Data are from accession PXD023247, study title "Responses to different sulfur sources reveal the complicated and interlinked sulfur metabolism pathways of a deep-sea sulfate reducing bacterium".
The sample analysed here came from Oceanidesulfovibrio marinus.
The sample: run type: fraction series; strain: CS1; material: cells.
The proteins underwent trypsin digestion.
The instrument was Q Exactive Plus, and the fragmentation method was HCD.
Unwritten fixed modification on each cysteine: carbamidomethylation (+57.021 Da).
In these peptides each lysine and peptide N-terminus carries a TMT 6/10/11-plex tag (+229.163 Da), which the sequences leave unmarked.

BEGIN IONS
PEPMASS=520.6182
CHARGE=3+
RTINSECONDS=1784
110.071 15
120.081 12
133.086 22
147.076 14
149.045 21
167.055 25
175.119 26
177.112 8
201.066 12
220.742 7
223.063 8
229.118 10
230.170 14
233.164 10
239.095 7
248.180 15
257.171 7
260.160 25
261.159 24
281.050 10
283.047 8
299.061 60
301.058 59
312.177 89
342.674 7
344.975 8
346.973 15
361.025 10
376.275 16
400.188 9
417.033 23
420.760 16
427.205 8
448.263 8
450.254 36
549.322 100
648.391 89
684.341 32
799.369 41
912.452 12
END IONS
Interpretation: GYVVIDGSLDHR
Chance of being right: 0.99
Elemental formula: C66[13C]4H111N18[15N]O21
Theoretical neutral mass: 1558.8306 Da
Explained intensity: 52%
Bonds covered: 8 of 11
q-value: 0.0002
Protein match: Hydantoinase/oxoprolinase family protein (DQK91_07340, A0A6P1ZMB1)
Protein positions: 97-108
Species: Oceanidesulfovibrio marinus
Interpreted peaks: {"y(1)": 175.119, "y(2)": 312.177, "y(3)": 427.205, "y(6)": 684.341, "y(6)++": 342.674, "y(7)": 799.369, "y(7)++": 400.188, "y(8)": 912.452, "b(2)": 450.254, "b(3)": 549.322, "b(4)": 648.391, "int. ID": 229.118, "imm(H)": 110.071, "cleaved tag": 230.170}